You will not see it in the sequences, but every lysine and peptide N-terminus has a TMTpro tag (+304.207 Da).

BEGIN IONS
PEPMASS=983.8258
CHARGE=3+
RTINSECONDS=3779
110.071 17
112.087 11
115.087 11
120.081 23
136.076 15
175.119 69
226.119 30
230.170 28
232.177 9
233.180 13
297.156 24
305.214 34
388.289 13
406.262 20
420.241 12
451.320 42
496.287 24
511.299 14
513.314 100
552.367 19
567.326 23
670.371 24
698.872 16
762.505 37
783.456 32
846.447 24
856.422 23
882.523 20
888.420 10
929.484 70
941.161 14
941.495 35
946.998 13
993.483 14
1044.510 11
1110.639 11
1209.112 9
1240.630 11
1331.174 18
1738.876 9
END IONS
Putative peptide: TTYLVLDEADRM(+15.99)LDM(+15.99)GFEPQIR, probability 0.90
Modifications: oxidation on M12 and oxidation on M15
Calculated mass: 2948.4584 Da
Matched intensity: 58%
Bond coverage: 9 of 21
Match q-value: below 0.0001
Protein: Probable ATP-dependent RNA helicase DDX5 (DDX5, P17844)
Species: Homo sapiens
Neutral mass: 2948.456 Da
Residues the ladder does not order: T2-Y3, L6-D7, E8-D14, G16-E18, P19-I21
Peak identities:
immonium R-NH3	112.087
immonium F	120.081
immonium Y	136.076
y1+	175.119
internal PQ	226.119
tag ion	305.214
b1+	406.262
y4-NH3+	496.287
y4+	513.314
b3+	670.371
b4+	783.456
y7+	846.447
b12-NH3++	856.422
b5+	882.523
y8-CH4SO+	929.484
y8+	993.483
y9-CH4SO+	1044.510
b7+	1110.639

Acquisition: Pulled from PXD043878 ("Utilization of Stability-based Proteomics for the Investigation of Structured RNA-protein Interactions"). The sample originates from Homo sapiens. Enzyme used for proteolysis: trypsin. Acquisition: HCD on Orbitrap Exploris 480.